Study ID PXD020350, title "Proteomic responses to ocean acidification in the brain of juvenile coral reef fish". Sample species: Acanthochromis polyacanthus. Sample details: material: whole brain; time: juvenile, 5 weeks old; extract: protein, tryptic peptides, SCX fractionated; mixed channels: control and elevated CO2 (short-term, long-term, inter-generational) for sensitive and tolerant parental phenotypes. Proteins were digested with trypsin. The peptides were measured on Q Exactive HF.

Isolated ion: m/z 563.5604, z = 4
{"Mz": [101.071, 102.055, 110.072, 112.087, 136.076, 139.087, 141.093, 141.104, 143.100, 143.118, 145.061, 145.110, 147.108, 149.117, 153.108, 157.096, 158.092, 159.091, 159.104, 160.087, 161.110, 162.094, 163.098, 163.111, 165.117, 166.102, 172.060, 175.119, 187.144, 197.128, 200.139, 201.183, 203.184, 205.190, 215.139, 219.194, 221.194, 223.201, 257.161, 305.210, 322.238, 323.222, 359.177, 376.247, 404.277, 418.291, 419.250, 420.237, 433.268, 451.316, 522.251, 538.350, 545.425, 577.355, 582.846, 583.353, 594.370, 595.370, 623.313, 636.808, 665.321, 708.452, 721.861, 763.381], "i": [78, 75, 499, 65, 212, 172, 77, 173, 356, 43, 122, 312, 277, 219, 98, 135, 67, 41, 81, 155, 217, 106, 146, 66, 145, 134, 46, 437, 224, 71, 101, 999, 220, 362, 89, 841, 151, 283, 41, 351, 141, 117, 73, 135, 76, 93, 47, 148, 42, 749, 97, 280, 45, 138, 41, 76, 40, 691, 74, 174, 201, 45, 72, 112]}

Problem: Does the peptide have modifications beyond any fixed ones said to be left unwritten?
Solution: Yes, record an iTRAQ 8-plex tag on the N-terminus, deamidation on N8 and an iTRAQ 8-plex tag on K15.

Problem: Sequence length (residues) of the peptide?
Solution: It contains 15 residues.

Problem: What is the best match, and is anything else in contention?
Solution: (itraq8)-DREGFFTN(deam)GLTLGSK(itraq8)
Certainty: 85%

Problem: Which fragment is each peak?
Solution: 451.316 is y(1), 538.350 is y(2), 595.370 is y(3), 708.452 is y(4), 420.237 is b(1), 636.808 is b(8)^2+, 665.321 is b(9)^2+, 721.861 is b(10)^2+, 577.355 is y(3)-18, 763.381 is b(11)-18^2+, 102.055 is E immonium, 112.087 is R-17 immonium, 305.210 is whole tag

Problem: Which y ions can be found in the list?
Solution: y1, y2, y3 and y4.